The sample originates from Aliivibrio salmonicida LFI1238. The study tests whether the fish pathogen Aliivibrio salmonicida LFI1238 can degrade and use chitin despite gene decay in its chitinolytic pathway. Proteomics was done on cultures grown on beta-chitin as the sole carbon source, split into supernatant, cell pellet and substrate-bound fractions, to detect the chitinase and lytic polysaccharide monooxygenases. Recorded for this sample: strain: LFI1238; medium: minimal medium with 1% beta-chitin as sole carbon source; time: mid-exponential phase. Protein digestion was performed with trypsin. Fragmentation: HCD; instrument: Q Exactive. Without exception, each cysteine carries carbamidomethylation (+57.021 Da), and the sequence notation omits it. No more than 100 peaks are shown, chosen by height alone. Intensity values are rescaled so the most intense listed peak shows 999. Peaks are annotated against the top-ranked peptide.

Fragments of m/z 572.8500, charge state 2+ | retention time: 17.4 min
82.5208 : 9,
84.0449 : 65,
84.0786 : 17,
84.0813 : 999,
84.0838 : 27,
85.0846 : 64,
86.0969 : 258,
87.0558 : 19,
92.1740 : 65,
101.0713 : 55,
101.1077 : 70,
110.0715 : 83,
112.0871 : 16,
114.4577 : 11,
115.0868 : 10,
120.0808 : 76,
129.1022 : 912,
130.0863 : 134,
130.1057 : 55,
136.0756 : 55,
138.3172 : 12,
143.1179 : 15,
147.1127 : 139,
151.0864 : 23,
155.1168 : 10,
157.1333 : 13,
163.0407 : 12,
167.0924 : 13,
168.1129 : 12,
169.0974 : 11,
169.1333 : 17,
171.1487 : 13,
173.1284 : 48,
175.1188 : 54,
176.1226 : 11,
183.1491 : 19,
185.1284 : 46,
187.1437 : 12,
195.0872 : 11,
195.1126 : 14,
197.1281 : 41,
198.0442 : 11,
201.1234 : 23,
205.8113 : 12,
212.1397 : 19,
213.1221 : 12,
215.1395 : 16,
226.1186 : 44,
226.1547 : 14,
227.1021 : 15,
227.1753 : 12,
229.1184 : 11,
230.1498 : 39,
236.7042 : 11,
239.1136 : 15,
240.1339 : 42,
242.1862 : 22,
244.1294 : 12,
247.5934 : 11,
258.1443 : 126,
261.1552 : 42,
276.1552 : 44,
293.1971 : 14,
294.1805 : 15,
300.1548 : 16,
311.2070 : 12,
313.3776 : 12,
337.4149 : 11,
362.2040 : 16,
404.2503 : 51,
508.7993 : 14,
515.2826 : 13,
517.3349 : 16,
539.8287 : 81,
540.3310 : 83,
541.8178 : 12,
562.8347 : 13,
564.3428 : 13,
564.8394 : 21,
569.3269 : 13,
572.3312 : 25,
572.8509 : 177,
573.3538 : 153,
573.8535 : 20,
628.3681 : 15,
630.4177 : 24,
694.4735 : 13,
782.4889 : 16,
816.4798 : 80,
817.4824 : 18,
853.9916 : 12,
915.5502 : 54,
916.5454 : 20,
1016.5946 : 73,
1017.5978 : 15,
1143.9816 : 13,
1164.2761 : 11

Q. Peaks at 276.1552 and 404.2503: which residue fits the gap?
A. The interval measures 128.0951 and matches lysine (K), residue mass 128.0950.

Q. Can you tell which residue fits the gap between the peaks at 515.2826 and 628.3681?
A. The distance between the peaks is 113.0855, which fits the residue mass of leucine or isoleucine (L/I), 113.0841.

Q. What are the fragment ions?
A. 84.04 imm E-H2O; 84.08 imm K-NH3; 85.08 imm K-NH3 isotope; 86.10 imm L/I; 101.11 a1; 129.10 y1-H2O; 130.09 y1-NH3; 130.11 y1-H2O isotope; 147.11 y1; 212.14 b2-H2O; 213.12 b2-NH3; 230.15 b2; 258.14 b5++; 276.16 y2; 300.15 int(ADI); 311.21 b3-H2O; 404.25 y3; 508.80 y9++; 515.28 b5; 517.33 y4; 572.85 precursor++; 573.35 precursor++ isotope; 573.85 precursor++ 2nd isotope; 628.37 b6; 630.42 y5; 816.48 y7; 817.48 y7 isotope; 915.55 y8; 916.55 y8 isotope; 1016.59 y9; 1017.60 y9 isotope

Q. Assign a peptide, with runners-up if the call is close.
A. KTVADILKEK (0.99)

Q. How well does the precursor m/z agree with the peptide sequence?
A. Against the calculated m/z of 572.8504, the error is -0.8 ppm.

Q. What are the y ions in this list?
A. y1, y2, y3, y4, y5, y7, y8 and y9.

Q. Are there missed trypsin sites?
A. Uncut after K1 and K8; total 2.

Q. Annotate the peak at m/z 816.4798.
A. The annotation at m/z 816.4798 is y7, which stands for the last 7 residues (ADILKEK), charge 1+.